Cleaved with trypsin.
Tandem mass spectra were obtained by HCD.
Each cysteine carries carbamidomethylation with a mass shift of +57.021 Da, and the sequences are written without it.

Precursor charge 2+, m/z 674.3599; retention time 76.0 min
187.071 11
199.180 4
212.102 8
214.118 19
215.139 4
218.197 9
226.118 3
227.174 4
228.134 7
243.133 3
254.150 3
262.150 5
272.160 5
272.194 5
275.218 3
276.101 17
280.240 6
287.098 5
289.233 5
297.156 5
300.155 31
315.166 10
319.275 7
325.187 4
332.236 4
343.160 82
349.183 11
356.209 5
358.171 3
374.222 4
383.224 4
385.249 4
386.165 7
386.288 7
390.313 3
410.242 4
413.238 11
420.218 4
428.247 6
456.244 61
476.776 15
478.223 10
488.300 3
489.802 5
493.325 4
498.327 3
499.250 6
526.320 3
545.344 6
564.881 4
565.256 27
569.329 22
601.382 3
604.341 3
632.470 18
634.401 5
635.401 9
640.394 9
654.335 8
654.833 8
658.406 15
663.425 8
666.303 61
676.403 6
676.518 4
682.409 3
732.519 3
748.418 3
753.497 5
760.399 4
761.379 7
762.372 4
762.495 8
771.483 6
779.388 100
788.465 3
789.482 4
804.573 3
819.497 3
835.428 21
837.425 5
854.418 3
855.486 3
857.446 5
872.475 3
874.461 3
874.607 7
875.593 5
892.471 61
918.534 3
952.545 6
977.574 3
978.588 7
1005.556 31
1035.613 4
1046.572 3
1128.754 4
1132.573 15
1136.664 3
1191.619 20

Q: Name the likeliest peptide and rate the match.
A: (+43.01)-LGELILTSESSR, 99%

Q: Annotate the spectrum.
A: 187.071 internal-GE, 199.180 internal-LI-CO, 214.118 b2, 215.139 internal-LT, 227.174 internal-LI, 243.133 internal-EL, 262.150 y2, 300.155 internal-GEL, 315.166 a3, 343.160 b3, 349.183 y3, 413.238 internal-GELI, 428.247 a4, 456.244 b4, 478.223 y4, 565.256 y5, 569.329 b5, 666.303 y6, 682.409 b6, 761.379 y7-H2O, 779.388 y7, 874.461 y8-H2O, 892.471 y8, 1005.556 y9, 1191.619 y11

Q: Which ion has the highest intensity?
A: The signal at m/z 779.388 corresponds to y7, namely the last 7 residues (LTSESSR), charge 1+.

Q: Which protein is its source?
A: Large ribosomal subunit protein mL62 (MRPL58, Q14197), residues 130 to 141.

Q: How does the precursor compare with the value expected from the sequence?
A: The calculated m/z is 674.3594, so the error is +0.8 ppm.